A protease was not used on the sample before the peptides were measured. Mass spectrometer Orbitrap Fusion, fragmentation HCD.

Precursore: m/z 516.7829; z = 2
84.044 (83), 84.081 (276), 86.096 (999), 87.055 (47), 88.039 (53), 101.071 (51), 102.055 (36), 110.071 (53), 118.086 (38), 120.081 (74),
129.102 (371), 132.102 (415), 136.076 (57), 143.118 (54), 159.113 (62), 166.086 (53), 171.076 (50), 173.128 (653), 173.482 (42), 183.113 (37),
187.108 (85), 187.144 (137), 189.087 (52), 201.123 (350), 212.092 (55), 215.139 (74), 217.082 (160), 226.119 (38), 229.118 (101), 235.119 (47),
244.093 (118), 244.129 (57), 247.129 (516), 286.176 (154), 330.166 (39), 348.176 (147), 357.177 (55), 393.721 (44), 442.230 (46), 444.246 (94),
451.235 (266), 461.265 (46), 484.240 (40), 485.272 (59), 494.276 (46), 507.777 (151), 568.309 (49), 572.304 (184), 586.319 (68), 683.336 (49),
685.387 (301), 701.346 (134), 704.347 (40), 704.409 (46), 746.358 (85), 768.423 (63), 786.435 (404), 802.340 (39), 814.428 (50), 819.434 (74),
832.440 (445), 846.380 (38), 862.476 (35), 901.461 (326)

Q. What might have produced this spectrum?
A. SLKDQLTDL
Match probability: 99%

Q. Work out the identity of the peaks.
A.
- y1, 132.102
- y2, 247.129
- y3, 348.176
- y4, 461.265
- y6, 704.347
- y7, 832.440
- b2, 201.123
- b4, 444.246
- b5, 572.304
- b6, 685.387
- b7, 786.435
- b7²⁺, 393.721
- b8, 901.461
- b8²⁺, 451.235
- y2-H2O, 229.118
- y3-H2O, 330.166
- y7-H2O, 814.428
- b2-H2O, 183.113
- b7-H2O, 768.423
- b8-H2O²⁺, 442.230
- a2, 173.128
- precursor-H2O²⁺, 507.777
- internal LT-CO, 187.144
- internal TD-CO, 189.087
- internal LT, 215.139
- internal TD, 217.082
- internal DQ, 244.093
- internal KD, 244.129
- internal DQL, 357.177
- internal LKDQ, 485.272
- imm Q-NH3, 84.044
- imm K-NH3, 84.081
- imm L/I, 86.096
- imm D, 88.039
- imm Q, 101.071

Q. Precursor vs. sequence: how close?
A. The calculated m/z is 516.7822, so the error is +1.3 ppm.